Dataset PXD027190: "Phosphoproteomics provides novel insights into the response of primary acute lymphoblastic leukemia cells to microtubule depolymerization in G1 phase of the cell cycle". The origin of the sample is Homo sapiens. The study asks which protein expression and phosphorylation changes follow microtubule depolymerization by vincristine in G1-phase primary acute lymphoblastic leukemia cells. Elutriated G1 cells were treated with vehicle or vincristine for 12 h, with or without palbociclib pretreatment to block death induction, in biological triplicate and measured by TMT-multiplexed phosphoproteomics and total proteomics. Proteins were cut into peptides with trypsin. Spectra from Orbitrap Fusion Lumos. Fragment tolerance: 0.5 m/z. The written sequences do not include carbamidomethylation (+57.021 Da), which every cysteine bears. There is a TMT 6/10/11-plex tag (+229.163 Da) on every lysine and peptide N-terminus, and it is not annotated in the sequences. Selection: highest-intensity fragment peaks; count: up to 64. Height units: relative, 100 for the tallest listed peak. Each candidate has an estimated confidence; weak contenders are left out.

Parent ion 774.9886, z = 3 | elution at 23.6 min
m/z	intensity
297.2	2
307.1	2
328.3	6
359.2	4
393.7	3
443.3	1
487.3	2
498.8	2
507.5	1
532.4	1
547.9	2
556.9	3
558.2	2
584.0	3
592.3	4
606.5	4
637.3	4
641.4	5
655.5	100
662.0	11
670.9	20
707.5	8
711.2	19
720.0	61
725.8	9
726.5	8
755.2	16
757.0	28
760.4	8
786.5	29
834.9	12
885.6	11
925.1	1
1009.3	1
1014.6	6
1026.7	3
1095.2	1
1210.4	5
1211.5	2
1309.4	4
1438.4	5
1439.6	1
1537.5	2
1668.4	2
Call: NTSS[Phospho]DNS[Phospho]DVEVMPAQSPR
Confidence in the match: toss-up, 50%
Other contenders: NTS[Phospho]S[Phospho]DNSDVEVMPAQSPR, long shot, 15%; NTS[Phospho]SDNS[Phospho]DVEVMPAQSPR, long shot, 15%; NT[Phospho]SS[Phospho]DNSDVEVMPAQSPR, long shot, 5%
Source protein: Chromodomain-helicase-DNA-binding protein 8 (CHD8, Q9HCK8)
Protein positions: 547-564
Species: Homo sapiens
Peaks accounted for for the leading candidate:
359.2: y3
487.3: y4
558.2: y5
328.3: y6^2+
786.5: y7
393.7: y7^2+
885.6: y8
1014.6: y9
755.2: y13^2+
532.4: b3
1210.4: b8
1309.4: b9
1438.4: b10
720.0: b10^2+
1537.5: b11
1026.7: b16^2+
637.3: y6-18
1211.5: b9-98
670.9: b10-98^2+
760.4: b11-18^2+
655.5: y6 or b9^2+
711.2: b10-18^2+ or b10-17^2+